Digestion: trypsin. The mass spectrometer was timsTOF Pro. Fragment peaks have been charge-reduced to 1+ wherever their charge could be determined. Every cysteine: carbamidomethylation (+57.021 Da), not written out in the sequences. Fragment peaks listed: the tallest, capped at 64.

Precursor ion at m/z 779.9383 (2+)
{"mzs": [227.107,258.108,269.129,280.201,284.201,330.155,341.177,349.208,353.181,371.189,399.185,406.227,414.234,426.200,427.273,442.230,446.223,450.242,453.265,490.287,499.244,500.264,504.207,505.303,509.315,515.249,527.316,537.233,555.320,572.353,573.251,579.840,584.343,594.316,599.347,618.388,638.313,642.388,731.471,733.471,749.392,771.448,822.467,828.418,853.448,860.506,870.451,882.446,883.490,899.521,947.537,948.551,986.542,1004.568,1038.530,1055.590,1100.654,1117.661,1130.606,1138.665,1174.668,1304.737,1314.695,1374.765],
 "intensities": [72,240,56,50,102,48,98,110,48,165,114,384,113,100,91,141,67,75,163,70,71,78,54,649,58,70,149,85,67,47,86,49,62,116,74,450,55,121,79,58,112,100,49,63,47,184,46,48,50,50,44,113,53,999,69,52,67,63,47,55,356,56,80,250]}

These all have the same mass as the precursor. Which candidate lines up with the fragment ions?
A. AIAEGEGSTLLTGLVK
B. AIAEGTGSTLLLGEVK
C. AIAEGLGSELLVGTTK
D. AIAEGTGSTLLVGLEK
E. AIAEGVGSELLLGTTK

C fits best. The counts of b and y ions that match are 4 for A, 4 for B, 14 for C, 4 for D and 6 for E.

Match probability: 0.99
Annotated peaks:
258.108  int. AEG
349.208  y_3
406.227  y_4
442.230  b_5
505.303  y_5
555.320  b_6
594.316  b_7-H2O
618.388  y_6
731.471  y_7
828.418  b_9
860.506  y_8
947.537  y_9
986.542  y_10-H2O
1004.568  y_10
1117.661  y_11
1174.668  y_12
1374.765  y_14